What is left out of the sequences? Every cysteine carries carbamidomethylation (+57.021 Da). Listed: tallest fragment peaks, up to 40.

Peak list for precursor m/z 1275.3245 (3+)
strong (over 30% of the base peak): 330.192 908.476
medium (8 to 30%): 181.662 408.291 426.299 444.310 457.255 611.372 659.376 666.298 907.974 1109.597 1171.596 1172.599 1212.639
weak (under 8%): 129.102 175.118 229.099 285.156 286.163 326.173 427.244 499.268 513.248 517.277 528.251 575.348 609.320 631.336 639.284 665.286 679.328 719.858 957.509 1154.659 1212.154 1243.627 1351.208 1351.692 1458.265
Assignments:
175.118 → y1
631.336 → y5
1171.596 → y10
907.974 → y17²⁺
957.509 → y18²⁺
285.156 → b3
513.248 → b5
129.102 → a2
908.476 → y17²⁺+i
1172.599 → y10+i
Proposed sequence: GVQPMLDAVVDYLPSPLDVPPAIGHAPAKEDEEVVR
Conf.: 60%
Also possible: none in contention
Neutral mass: 3822.952 Da

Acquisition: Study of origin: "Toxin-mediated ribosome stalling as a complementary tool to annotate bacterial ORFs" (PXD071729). The sample was obtained from Mycobacterium tuberculosis H37Rv. Proteins were digested with trypsin. What were the spectra measured on? Orbitrap Eclipse.